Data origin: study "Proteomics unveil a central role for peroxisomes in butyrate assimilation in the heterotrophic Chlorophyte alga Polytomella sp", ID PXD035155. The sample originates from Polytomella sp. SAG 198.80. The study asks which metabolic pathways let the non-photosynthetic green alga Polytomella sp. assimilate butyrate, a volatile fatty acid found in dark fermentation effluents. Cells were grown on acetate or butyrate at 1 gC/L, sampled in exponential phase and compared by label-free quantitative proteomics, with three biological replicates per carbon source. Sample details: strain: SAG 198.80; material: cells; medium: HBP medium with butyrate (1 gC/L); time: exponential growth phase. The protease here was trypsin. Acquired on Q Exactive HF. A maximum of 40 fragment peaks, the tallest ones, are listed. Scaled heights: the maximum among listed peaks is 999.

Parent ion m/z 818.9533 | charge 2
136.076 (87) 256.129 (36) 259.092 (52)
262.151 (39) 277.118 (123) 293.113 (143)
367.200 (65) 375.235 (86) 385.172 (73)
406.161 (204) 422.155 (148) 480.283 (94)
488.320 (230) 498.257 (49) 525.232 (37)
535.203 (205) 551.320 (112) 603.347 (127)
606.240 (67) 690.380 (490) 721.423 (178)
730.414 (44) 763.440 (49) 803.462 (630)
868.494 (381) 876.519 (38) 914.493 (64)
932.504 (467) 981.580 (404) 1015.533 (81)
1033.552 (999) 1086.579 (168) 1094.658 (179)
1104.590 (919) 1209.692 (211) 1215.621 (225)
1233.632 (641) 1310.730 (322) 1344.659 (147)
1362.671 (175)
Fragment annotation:
mz,ion
981.580,y9
868.494,y8
1310.730,y12
1209.692,y11
1094.658,y10
721.423,y7
1086.579,b11
551.320,y5
480.283,y4
136.076,Y immonium
385.172,internal PATD
367.200,y3
498.257,internal PATDI
525.232,b6-H2O
256.129,b3
What it could be:
  TGPATDIIFGLALGYK (almost certain)
Elemental formula: C77H121N17O22
Calculated monoisotopic mass: 1635.8872 Da
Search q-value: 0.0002
From protein: H(+)-exporting diphosphatase (PPAR00522_LOCUS9440, A0A6U0VPJ2)